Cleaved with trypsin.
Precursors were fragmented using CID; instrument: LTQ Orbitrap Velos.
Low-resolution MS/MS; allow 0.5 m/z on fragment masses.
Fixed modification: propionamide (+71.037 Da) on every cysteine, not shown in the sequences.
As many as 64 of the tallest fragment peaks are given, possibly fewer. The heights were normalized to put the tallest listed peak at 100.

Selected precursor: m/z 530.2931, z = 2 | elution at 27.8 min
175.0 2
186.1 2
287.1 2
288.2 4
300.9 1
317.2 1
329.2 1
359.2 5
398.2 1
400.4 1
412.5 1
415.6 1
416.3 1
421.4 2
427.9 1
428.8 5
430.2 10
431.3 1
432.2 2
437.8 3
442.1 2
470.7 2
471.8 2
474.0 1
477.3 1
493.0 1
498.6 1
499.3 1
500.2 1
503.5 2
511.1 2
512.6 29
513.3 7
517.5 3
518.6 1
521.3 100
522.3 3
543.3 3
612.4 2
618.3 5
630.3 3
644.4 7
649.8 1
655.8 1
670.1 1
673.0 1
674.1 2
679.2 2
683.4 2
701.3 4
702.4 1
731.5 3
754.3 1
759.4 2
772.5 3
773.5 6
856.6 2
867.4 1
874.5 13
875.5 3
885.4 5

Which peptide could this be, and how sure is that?
GQTETLAAIR
Certainty: 0.99
Close rivals: nothing close

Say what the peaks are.
288.2  y2
359.2  y3
430.2  y4
431.3  y4 13C
437.8  y8++
521.3  parent-H2O++
543.3  y5
630.3  b6
644.4  y6
683.4  b7-H2O
701.3  b7
702.4  b7 13C
772.5  b8
773.5  y7
874.5  y8
875.5  y8 13C
885.4  b9

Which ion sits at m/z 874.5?
The ion y8 gives the peak at m/z 874.5; it corresponds to the last 8 residues (TETLAAIR), charge 1+.

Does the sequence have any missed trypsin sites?
Zero.